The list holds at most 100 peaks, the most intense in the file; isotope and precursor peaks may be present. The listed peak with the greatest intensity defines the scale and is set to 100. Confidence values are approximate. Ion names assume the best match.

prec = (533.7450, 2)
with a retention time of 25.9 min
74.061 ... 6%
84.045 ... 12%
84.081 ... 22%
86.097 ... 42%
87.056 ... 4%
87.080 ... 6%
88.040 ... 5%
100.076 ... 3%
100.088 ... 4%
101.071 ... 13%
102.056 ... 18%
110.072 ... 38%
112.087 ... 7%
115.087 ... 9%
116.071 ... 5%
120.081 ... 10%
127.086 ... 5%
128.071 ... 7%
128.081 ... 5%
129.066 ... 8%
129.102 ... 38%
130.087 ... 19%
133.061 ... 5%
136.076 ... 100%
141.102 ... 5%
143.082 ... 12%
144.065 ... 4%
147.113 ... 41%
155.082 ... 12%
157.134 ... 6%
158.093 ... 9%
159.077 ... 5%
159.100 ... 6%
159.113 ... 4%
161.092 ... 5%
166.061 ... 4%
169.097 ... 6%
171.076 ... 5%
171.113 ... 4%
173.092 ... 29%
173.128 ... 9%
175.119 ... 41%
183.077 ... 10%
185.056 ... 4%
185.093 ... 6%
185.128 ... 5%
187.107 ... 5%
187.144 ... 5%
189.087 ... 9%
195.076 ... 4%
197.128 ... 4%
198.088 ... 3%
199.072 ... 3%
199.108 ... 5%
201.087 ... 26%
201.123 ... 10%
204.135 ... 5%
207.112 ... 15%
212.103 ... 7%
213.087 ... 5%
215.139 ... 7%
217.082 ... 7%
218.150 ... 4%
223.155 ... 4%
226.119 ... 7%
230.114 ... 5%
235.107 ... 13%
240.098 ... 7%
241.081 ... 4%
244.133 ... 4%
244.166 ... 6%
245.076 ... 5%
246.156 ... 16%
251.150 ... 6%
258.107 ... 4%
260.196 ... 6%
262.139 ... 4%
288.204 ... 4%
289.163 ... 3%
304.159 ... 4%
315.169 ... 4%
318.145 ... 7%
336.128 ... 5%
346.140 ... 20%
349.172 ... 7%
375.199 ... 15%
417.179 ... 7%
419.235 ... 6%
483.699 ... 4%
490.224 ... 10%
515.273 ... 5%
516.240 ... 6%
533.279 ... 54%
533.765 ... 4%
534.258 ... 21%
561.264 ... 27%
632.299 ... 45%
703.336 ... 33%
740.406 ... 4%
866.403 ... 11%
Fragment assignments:
m/z 175.119: y(1)
m/z 246.156: y(2)
m/z 375.199: y(3)
m/z 490.224: y(4)
m/z 561.264: y(5)
m/z 632.299: y(6)
m/z 703.336: y(7)
m/z 866.403: y(8)
m/z 201.087: b(2)
m/z 158.093: y(1)-NH3
m/z 183.077: b(2)-H2O
m/z 346.140: b(3)-H2O
m/z 417.179: b(4)-H2O
m/z 102.056: a(1)
m/z 173.092: a(2)
m/z 258.107: AAD internal
m/z 84.045: imm. E-H2O
m/z 88.040: imm. D
m/z 112.087: imm. R-NH3
m/z 136.076: imm. Y
Candidate sequences:
1. EAYAAADEAR, probability 99%
Mass error: +2.6 ppm
Backbone bonds with an ion: 8 of 9
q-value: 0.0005
Protein: Isoform e of Protein pat-12 (pat-12, Q95QA6-5)
Residues: 212-221

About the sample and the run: The study's record names Caenorhabditis elegans and Homo sapiens. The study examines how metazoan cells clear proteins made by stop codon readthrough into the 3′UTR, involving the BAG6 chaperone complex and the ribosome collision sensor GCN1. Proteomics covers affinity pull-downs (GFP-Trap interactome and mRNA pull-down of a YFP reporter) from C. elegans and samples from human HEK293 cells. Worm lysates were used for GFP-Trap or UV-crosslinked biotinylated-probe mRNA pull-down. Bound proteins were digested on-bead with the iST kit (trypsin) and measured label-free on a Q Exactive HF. Digestion was done with trypsin. Instrument and fragmentation method: Q Exactive HF, HCD.